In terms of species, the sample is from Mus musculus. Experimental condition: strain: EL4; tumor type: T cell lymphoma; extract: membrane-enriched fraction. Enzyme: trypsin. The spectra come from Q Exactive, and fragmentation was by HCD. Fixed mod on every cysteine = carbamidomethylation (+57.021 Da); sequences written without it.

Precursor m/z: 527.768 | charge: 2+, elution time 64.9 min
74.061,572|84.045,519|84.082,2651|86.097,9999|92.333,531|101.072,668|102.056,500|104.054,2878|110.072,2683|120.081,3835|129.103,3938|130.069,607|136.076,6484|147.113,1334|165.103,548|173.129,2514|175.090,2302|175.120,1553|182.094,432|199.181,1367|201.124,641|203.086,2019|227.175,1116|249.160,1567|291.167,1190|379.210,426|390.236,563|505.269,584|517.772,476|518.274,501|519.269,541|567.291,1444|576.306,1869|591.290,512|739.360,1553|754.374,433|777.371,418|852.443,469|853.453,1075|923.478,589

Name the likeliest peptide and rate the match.
MALYADVSGK (prob. 99%)

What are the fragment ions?
84.082 K-NH3 immonium, 86.097 L/I immonium, 104.054 M immonium, 129.103 y1-H2O, 136.076 Y immonium, 147.113 y1, 175.090 a2, 203.086 b2, 291.167 y3, 390.236 y4, 505.269 y5, 576.306 y6, 739.360 y7, 852.443 y8, 923.478 y9

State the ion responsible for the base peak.
The identity of the m/z 86.097 peak is L/I immonium: the immonium ion of leucine or isoleucine.

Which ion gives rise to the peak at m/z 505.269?
The signal at m/z 505.269 is annotated y5: the last 5 residues (DVSGK), charge 1+.

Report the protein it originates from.
Translocon-associated protein subunit delta (Ssr4, Q62186), residues 63 to 72.

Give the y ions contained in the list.
y1, y3, y4, y5, y6, y7, y8 and y9.